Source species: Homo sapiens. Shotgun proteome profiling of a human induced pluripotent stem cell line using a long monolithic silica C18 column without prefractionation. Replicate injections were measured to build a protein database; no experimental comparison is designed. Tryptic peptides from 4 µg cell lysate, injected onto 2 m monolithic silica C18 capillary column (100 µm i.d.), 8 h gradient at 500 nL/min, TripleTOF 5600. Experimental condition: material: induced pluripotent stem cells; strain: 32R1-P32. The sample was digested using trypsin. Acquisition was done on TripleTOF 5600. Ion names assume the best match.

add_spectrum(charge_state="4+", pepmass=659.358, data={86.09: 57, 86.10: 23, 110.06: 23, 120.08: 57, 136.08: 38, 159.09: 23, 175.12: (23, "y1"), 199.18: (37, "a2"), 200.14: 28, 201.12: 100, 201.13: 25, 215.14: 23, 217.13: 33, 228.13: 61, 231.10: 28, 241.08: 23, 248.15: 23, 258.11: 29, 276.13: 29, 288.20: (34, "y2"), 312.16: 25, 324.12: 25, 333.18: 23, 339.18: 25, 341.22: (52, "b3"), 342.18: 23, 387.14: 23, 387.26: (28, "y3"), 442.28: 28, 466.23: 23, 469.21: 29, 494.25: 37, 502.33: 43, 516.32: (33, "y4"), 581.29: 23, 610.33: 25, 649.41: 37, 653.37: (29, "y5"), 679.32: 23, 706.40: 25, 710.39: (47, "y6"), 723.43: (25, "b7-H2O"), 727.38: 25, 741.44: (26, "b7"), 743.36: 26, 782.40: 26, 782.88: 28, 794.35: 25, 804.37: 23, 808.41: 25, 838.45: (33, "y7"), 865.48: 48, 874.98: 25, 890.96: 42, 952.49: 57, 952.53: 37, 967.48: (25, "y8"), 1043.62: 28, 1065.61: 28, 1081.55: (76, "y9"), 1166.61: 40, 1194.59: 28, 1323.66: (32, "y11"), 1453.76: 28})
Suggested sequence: IINLTSVLSLQEEINEQGHEVLR - high
PTMs: none | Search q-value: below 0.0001 | Source protein: DNA mismatch repair protein Mlh1 (MLH1, P40692) | Location: 500-522 | Residues the ladder does not order: I1-N3, L4-V7, L8-E12, E13-I14